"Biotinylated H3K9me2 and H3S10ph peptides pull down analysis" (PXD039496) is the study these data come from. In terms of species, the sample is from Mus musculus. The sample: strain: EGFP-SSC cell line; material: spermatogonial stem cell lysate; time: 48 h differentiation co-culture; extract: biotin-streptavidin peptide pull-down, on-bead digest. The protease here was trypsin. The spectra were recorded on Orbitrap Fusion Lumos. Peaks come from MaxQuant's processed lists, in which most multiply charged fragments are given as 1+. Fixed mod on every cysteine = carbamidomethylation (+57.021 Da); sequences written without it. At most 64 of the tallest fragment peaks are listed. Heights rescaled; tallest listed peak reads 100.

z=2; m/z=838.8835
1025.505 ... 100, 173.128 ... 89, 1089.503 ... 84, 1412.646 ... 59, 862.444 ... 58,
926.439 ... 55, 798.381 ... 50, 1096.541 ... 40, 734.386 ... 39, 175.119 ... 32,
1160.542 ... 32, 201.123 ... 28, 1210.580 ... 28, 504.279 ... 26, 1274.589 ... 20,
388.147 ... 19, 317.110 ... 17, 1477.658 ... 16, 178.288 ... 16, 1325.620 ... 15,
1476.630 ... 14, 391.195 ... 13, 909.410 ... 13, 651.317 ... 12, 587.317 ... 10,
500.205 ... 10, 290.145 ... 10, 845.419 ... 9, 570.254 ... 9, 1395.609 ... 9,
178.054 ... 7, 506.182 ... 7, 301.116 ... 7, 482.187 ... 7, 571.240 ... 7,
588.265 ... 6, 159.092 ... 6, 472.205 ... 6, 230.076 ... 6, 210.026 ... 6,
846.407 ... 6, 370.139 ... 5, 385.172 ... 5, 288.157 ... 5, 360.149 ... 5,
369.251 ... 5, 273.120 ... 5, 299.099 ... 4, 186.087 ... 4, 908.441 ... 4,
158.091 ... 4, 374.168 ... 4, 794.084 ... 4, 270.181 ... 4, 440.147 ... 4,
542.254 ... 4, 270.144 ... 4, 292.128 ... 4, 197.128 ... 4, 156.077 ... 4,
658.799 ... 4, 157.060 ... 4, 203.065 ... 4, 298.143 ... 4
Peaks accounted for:
- y_1+, 175.119
- y_2+, 290.145
- y_3+, 391.195
- y_4+, 504.279
- y_5+, 651.317
- y_6+, 798.381
- y_7+, 926.439
- y_8+, 1089.503
- y_9+, 1160.542
- y_10+, 1274.589
- y_12+, 1476.630
- b_2+, 201.123
- b_3+, 288.157
- b_6+, 588.265
- y_1-NH3+, 158.091
- y_2-NH3+, 273.120
- y_3-NH3+, 374.168
- y_5-CH4SO+, 587.317
- y_6-CH4SO+, 734.386
- y_7-CH4SO+, 862.444
- y_7-H2O+, 908.441
- y_7-NH3+, 909.410
- y_8-CH4SO+, 1025.505
- y_9-CH4SO+, 1096.541
- y_10-CH4SO+, 1210.580
- y_11-CH4SO+, 1325.620
- y_12-CH4SO+, 1412.646
- b_3-H2O+, 270.144
- b_4-H2O+, 385.172
- b_5-NH3+, 500.205
- b_6-H2O+, 570.254
- b_6-NH3+, 571.240
- a_2+, 173.128
- int. NA, 186.087
- int. SD, 203.065
- int. DN, 230.076
- int. YQ, 292.128
- int. SDN-H2O, 299.099
- int. DNA, 301.116
- int. SDN, 317.110
- int. SDNA, 388.147
Leading candidate: SISDNAYQFM[+15.9949]LTDR [confident, 99%]
Modifications: oxidation on M10
Monoisotopic mass: 1675.7512 Da
Precursor mass error: +0.8 ppm
Cleavages seen: 12 of 13
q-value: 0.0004
Neutral mass: 1675.752 Da
Cleavage: one end was not made by the enzyme
Stretches of unproven order: S1-I2